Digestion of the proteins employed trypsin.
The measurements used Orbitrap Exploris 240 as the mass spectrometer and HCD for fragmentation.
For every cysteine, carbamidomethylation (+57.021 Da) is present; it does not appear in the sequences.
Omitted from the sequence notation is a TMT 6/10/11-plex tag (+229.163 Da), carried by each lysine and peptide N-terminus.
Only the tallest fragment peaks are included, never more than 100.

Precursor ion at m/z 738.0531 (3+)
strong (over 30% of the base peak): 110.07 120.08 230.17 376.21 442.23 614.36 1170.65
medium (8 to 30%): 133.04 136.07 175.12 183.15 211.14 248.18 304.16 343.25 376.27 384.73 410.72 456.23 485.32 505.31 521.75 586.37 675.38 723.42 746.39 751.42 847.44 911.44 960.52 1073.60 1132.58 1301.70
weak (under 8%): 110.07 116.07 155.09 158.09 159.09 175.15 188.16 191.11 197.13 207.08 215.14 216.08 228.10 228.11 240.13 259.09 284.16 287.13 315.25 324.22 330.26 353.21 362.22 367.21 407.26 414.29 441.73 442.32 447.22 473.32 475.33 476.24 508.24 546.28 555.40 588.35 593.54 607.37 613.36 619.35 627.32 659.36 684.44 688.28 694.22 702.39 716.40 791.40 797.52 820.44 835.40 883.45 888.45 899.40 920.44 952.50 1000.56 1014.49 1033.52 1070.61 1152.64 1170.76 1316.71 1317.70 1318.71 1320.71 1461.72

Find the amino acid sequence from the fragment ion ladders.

The neutral mass of the precursor (m/z 738.0531, 3+) is 2211.137 Da.

y ladder, starting at 19.018 for water plus a proton, read from the C-terminus:
y1 175.12: +156.10 = R
y2 304.16: +129.04 = E
y4 546.28: +242.12 = a gap that may be E + L/I, or N + Q (this step gives no order)
y5 659.36: +113.08 = L/I
y6 746.39: +87.03 = S
y7 847.44: +101.05 = T
y8 960.52: +113.08 = L/I
y9 1073.60: +113.08 = L/I
y10 1170.65: +97.05 = P
y11 1301.70: +131.05 = M
y12 1461.72: +160.02 = C(+57.02)
What is left from the last y ion to MH+: 750.42 = an unresolved gap

Series: b; read from: N-terminus; start: a proton (1.007):
b1 343.25: +342.24 = L/I with the terminal +229.16
b2 414.29: +71.04 = A
b3 485.32: +71.03 = A
b4 614.36: +129.04 = E
b5 751.42: +137.06 = H
b6 911.44: +160.02 = C(+57.02)

Combined: LAAEHCMPLLTSL[gap 242.12]ER. These steps give only the mass of each gap. Each L may be isoleucine.

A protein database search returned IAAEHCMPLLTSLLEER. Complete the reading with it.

- LE: calculated 242.127, observed 242.12
Whole peptide: calculated 2211.159 Da, measured 2211.137.

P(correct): 99%
Fragment annotation: 110.07 [imm. H] | 133.04 [imm. C(cam)] | 158.09 [y1-NH3] | 175.12 [y1] | 183.15 [internal PL-CO] | 197.13 [internal LT-H2O] | 211.14 [internal PL] | 215.14 [internal LT] | 230.17 [cleaved tag] | 259.09 [internal EE] | 287.13 [y2-NH3] | 304.16 [y2] | 315.25 [a1] | 324.22 [internal PLL] | 343.25 [b1] | 367.21 [b5-H2O++] | 376.21 [b5++] | 414.29 [b2] | 447.22 [b6-H2O++] | 456.23 [b6++] | 485.32 [b3] | 521.75 [b7++] | 546.28 [y4] | 586.37 [a4] | 614.36 [b4] | 659.36 [y5] | 723.42 [a5] | 746.39 [y6] | 751.42 [b5] | 847.44 [y7] | 883.45 [a6] | 911.44 [b6] | 960.52 [y8] | 1073.60 [y9] | 1152.64 [y10-H2O] | 1170.65 [y10] | 1301.70 [y11] | 1461.72 [y12]